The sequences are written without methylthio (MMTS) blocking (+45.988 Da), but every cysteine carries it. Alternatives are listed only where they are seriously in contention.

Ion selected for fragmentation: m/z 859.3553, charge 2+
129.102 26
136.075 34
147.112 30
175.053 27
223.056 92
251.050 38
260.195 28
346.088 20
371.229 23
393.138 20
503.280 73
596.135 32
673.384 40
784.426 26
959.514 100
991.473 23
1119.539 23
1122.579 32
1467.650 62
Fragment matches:
ion	m/z
y1 +K	147.112
y2 +L	260.195
y4 +DQ	503.280
y6 +GI	673.384
y9 +TGQ	959.514
y10 +Y	1122.579
y13 +DDD	1467.650
b2 +TC	251.050
b5 +DDD	596.135
y1-H2O	129.102
y3-NH3	371.229
y7-NH3	784.426
a2	223.056
int. DDD	346.088
imm. Y	136.075
Candidate peptides:
1. TCDDDYTGQGIDQLK [confident, 99%]
Chemical formula: C69H108N18O29S2 | Calculated monoisotopic mass: 1716.6971 Da | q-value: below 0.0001 | Protein: Thymidylate synthase (CDC21, P06785) | Species: Saccharomyces cerevisiae | Neutral mass: 1716.696 Da | Residues the ladder does not order: T1-C2, T7-Q9, G10-I11, D12-Q13

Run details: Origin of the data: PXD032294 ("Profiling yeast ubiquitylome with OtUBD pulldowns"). organism=Saccharomyces cerevisiae. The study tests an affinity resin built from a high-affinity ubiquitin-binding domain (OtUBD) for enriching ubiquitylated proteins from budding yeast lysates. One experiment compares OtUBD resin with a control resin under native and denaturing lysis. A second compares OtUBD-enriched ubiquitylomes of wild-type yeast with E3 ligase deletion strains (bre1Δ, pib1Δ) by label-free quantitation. Experimental condition: material: whole cell lysate, affinity pulldown eluate; medium: YPD; time: mid-exponential phase. The protein sample was treated with trypsin for digestion. Instrument | Q Exactive.